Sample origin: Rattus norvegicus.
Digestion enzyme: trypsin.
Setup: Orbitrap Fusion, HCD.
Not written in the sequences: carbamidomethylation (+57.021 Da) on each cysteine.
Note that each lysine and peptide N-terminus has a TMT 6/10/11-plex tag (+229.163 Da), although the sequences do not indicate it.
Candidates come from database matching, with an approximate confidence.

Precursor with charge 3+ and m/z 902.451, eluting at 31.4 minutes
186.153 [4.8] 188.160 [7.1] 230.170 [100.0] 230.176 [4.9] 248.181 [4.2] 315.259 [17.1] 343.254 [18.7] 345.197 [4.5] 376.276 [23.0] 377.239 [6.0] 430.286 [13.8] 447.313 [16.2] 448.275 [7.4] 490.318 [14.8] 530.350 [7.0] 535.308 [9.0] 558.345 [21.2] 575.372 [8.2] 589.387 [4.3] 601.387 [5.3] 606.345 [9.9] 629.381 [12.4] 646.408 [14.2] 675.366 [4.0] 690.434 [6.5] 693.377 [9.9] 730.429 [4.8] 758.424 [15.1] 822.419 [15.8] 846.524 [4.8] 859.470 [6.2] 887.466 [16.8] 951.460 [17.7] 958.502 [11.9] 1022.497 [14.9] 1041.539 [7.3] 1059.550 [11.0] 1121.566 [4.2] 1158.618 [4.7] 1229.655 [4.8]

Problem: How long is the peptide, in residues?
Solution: Length: 21 residues.

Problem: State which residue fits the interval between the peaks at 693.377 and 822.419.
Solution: Spacing 129.042 -> glutamate (E), residue mass 129.043.

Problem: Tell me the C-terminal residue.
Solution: Lysine, symbol K.

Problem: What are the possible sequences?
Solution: {"FASASEEAVSTQTSM[+15.9949]QDTVNK": "99%"}

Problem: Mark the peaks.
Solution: y1 376.28; y2 490.32; y3 589.39; y4 690.43; b1 377.24; b2 448.28; b3 535.31; b4 606.35; b5 693.38; b6 822.42; b7 951.46; b8 1022.50; b9 1121.57; b5-H2O 675.37; tag ion 230.17
Probable co-eluting peptide: LSQAEEATVAQAK, charge 2, m/z 902.52; its peaks: b2 430.29; y2 447.31; b3 558.35; y3 575.37; b4 629.38; y4 646.41; b5 758.42; y6 846.52; b6 887.47; b7 958.50; b8 1059.55; b9 1158.62; b10 1229.66